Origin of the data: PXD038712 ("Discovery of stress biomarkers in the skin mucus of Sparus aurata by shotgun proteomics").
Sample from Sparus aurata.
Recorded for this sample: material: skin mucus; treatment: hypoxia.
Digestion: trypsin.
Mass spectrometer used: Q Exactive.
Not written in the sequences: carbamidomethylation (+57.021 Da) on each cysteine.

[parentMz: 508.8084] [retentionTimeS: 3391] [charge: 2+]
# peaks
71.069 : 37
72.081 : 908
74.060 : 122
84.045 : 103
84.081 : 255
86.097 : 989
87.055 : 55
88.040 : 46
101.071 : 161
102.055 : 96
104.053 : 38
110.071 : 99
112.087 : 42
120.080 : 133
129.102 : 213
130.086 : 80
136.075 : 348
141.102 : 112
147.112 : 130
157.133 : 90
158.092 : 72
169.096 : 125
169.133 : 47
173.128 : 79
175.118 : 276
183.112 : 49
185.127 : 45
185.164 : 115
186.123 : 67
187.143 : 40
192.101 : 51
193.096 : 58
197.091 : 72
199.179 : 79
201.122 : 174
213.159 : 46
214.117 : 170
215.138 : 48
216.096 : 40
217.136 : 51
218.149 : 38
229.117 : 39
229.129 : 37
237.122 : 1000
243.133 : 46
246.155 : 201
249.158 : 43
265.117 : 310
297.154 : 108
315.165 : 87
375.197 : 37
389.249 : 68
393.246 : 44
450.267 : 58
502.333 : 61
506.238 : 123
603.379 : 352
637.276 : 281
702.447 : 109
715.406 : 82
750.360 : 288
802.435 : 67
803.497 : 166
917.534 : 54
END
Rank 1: VNTVTITIR
Conf.: 0.99
Modifications: none
Calculated mass: 1015.6026 Da
Precursor error: -0.3 ppm
Explained intensity: 41%
Bond coverage: 7 of 8
Precursor neutral mass: 1015.602 Da
Interpreted peaks:
72.081	imm V
74.060	imm T
86.097	imm L/I
87.055	imm N
112.087	imm R-NH3
158.092	y1-NH3
175.118	y1
186.123	a2
197.091	b2-NH3
214.117	b2
297.154	b3-H2O
315.165	b3
389.249	y3
393.246	y7-H2O++
450.267	y8-H2O++
502.333	y4
603.379	y5
702.447	y6
803.497	y7
917.534	y8
Likely interfering peptide: TYIMMEAR (2+), giving y2 246.155, b2 265.117, y3 375.197, y4 506.238, y5 637.276, y6 750.360